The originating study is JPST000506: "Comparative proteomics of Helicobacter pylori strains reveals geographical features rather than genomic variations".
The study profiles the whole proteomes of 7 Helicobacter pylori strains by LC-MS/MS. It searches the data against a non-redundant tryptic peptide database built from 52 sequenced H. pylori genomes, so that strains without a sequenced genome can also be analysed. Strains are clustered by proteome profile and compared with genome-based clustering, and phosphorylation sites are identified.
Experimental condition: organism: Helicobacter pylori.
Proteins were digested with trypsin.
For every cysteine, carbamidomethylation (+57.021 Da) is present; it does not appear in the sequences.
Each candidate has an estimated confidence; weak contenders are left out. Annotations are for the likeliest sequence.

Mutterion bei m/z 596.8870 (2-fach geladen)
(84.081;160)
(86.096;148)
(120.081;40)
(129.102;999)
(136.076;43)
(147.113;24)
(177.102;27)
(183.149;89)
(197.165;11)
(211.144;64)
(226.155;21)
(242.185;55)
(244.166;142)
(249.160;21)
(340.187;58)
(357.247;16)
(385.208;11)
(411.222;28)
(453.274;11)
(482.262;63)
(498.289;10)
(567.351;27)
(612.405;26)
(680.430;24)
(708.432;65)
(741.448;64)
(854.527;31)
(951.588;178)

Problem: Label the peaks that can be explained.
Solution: y1+ +K = 147.113, y2+ +P = 244.166, y3+ +L = 357.247, y6+ +AAL = 612.405, y7+ +E = 741.448, y8+ +L = 854.527, y9+ +P = 951.588, b2+ +IK = 242.185, y1-H2O+ = 129.102, y2-H2O+ = 226.155, internal PLE = 340.187, internal LEAA = 385.208, internal PLEA = 411.222, internal PLEAA = 482.262, imm(K-NH3) = 84.081, imm(L/I) = 86.096

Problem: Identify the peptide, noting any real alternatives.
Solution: IKPLEAALLPK
Certainty: 99%

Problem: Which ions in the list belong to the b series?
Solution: b2.